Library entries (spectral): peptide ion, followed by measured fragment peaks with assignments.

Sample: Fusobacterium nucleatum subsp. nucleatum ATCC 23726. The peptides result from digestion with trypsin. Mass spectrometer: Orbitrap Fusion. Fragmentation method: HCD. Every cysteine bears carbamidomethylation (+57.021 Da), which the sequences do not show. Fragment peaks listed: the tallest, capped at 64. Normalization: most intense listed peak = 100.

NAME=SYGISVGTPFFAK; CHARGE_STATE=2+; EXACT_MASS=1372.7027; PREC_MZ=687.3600
|#|mz|rel_int|annotation|
|:-:|:-:|:-:|:-:|
|1|120.0808|5|F immonium|
|2|127.0867|9||
|3|129.1023|8|y1-18|
|4|130.0863|4|y1-17|
|5|136.0758|17|Y immonium|
|6|143.1180|21|GI-28 internal|
|7|147.1129|10|y1|
|8|159.1129|5||
|9|171.1129|7|GI internal|
|10|173.1287|8||
|11|173.4540|6||
|12|175.0901|16||
|13|178.0864|6||
|14|187.1444|7||
|15|199.1080|4|TP internal|
|16|201.1236|10|y2-17|
|17|203.0851|17||
|18|217.1339|10|PF-28 internal|
|19|218.1502|7|y2|
|20|223.1080|100|a2|
|21|238.1190|5|GTP-18 internal|
|22|240.1348|5|GIS-18 internal|
|23|245.1289|21|PF internal|
|24|251.1031|43|b2|
|25|256.1299|4|GTP internal|
|26|258.1454|6|GIS internal|
|27|262.1556|4||
|28|286.1226|23||
|29|300.1925|6|ISV internal|
|30|304.1332|14||
|31|308.1247|61|b3|
|32|351.2034|6||
|33|356.1459|7||
|34|357.1961|5||
|35|365.2191|20|y3|
|36|375.2039|4|y7-18(2+)|
|37|385.1721|12||
|38|385.1934|5||
|39|392.1978|19|PFF internal|
|40|393.2138|4||
|41|403.1993|6|b4-18|
|42|463.2354|8|PFFA internal|
|43|498.2572|14||
|44|503.2147|4||
|45|512.2882|4|y4|
|46|532.2567|4||
|47|603.2939|5||
|48|609.3405|52|y5|
|49|649.3210|18||
|50|710.3909|5|y6|
|51|749.4013|6|y7-18|
|52|757.4471|20||
|53|758.4496|22||
|54|767.4099|23|y7|
|55|812.3832|5||
|56|864.4843|4||
|57|866.4787|8|y8|
|58|870.5321|7||
|59|871.5351|10||
|60|935.4985|6|y9-18|
|61|953.5100|24|y9|
|62|959.4530|6||
|63|970.6015|7||
|64|1123.6166|7|y11|
END
How sure: almost certain, 99%

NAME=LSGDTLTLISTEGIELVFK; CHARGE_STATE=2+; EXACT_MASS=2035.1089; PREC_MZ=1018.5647
|#|mz|rel_int|annotation|
|:-:|:-:|:-:|:-:|
|1|173.4552|28||
|2|187.1442|30|TL-28 internal|
|3|197.1287|23|TL-18 internal|
|4|199.1807|16||
|5|201.1236|36|b2|
|6|215.1393|56|TL internal|
|7|243.1342|26|IE internal|
|8|256.0931|20|GDT-18 internal|
|9|260.0881|27|SGD internal|
|10|274.1038|29|GDT internal|
|11|284.1610|16||
|12|294.1816|68|y2|
|13|298.1766|22||
|14|300.1558|40|EGI internal|
|15|310.2129|23||
|16|343.1254|52||
|17|361.1361|49|SGDT internal|
|18|373.1726|38|b4|
|19|375.1520|19|STEG internal|
|20|393.2503|42|y3|
|21|411.1883|28||
|22|411.2613|18||
|23|413.2404|20|GIEL internal|
|24|428.2147|24||
|25|429.1989|35|EGIE internal|
|26|438.1992|25||
|27|446.2257|24|a5|
|28|452.2150|19||
|29|456.2099|66|b5-18|
|30|460.2413|18||
|31|470.2252|30||
|32|474.2203|49|b5|
|33|488.2361|25||
|34|506.3347|50|y4|
|35|512.2358|18||
|36|524.2730|24||
|37|539.2469|41||
|38|542.2840|28||
|39|557.2577|45||
|40|569.2939|25|b6-18|
|41|583.3100|25||
|42|587.3051|21|b6|
|43|599.2683|27||
|44|617.2790|32||
|45|625.3210|27||
|46|635.3777|47|y5|
|47|652.3315|44||
|48|670.3422|60|b7-18|
|49|688.3522|22|b7|
|50|694.3421|23||
|51|702.3683|18||
|52|712.3528|32||
|53|730.3635|40||
|54|783.4263|30|b8-18|
|55|801.4367|19|b8|
|56|805.4839|33|y7|
|57|829.4313|17||
|58|934.5257|17|y8|
|59|1035.5724|23|y9|
|60|1122.6060|100|y10|
|61|1235.6897|55|y11|
|62|1348.7739|23|y12|
|63|1349.7787|24|y12 M+1|
|64|1449.8219|33|y13|
END
How sure: almost certain, 99%

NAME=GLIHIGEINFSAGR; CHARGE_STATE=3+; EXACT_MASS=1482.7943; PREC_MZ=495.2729
|#|mz|rel_int|annotation|
|:-:|:-:|:-:|:-:|
|1|129.1024|5||
|2|132.1021|6||
|3|136.0758|35||
|4|143.0816|9||
|5|143.1180|12|a2|
|6|147.1129|7||
|7|158.0926|10|y1-17|
|8|161.0923|13||
|9|169.1337|8||
|10|171.0766|9||
|11|173.4526|5||
|12|175.1191|29|y1|
|13|187.1444|9||
|14|189.0872|15||
|15|197.1288|7||
|16|201.1236|5||
|17|215.1141|9|y2-17|
|18|217.1372|11||
|19|223.1558|9||
|20|229.1299|5||
|21|232.1409|6|y2|
|22|234.1242|6||
|23|243.1343|8||
|24|244.0934|7||
|25|246.1564|6||
|26|249.1602|28||
|27|251.1507|16||
|28|256.1660|5||
|29|260.1974|9||
|30|277.1552|7||
|31|284.1610|24||
|32|302.1712|5||
|33|303.1780|26|y3|
|34|314.1538|8||
|35|332.1644|8||
|36|343.1618|26||
|37|359.2408|9||
|38|364.2351|5|LIH internal|
|39|373.2812|5||
|40|390.2103|47|y4|
|41|393.2618|7|a4|
|42|421.2567|20|b4|
|43|428.2509|6||
|44|437.2146|7|HIGE internal|
|45|456.2462|11||
|46|472.3251|13||
|47|488.3091|5||
|48|490.2305|5||
|49|506.3459|5|a5|
|50|534.3410|11|b5|
|51|537.2787|27|y5|
|52|559.3570|76||
|53|587.3777|5||
|54|591.3624|6|b6|
|55|602.3517|7||
|56|607.3219|5||
|57|634.2953|11|y6-17|
|58|651.3218|15|y6|
|59|672.3887|6||
|60|690.3978|100||
|61|715.4363|22||
|62|720.4051|23|b7|
|63|803.4819|49||
|64|878.4994|10||
END
How sure: almost certain, 99%